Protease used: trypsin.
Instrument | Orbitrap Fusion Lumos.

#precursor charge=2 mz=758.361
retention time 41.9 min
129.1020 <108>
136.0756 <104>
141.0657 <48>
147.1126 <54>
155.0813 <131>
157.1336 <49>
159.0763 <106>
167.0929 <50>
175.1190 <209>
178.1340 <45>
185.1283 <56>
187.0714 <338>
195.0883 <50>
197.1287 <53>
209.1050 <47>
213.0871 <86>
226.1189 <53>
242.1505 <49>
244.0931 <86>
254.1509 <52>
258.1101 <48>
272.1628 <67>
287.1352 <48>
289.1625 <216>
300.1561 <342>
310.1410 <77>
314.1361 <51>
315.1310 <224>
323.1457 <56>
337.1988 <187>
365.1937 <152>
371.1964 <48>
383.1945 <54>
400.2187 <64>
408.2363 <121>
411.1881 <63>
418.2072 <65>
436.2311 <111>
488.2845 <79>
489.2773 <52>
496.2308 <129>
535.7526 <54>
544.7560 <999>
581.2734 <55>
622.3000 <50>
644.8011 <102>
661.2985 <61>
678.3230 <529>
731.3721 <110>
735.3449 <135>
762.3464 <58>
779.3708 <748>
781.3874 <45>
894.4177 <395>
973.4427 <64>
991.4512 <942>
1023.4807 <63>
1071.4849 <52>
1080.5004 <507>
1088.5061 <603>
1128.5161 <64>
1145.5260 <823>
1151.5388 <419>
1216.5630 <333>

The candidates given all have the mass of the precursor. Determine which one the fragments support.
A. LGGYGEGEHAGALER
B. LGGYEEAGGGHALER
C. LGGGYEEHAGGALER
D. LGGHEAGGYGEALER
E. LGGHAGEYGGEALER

(E)
Count the b and y ions that match: 3 for A, 3 for B, 3 for C, 7 for D and 10 for E.

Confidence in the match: 0.98
Fragment assignments:
136.0756 → imm. Y
175.1190 → y1
244.0931 → internal GGE
258.1101 → internal AGE
287.1352 → y2-NH3
315.1310 → internal GGEA
323.1457 → internal GGHA
337.1988 → a4
365.1937 → b4
400.2187 → y3-NH3
408.2363 → a5
436.2311 → b5
488.2845 → y4
622.3000 → b7
644.8011 → y12^2
731.3721 → y7
1023.4807 → y9
1080.5004 → y10
1151.5388 → y11
Likely co-fragmented peptide: GEIAGPPDTPYEGGR, 2+, precursor 758.36. Ions: b2 187.0714, y3 289.1625, b3 300.1561, b4 371.1964, y4 418.2072, y5 581.2734, y6 678.3230, y7 779.3708, y9 991.4512, y10 1088.5061, y11 1145.5260, y12 1216.5630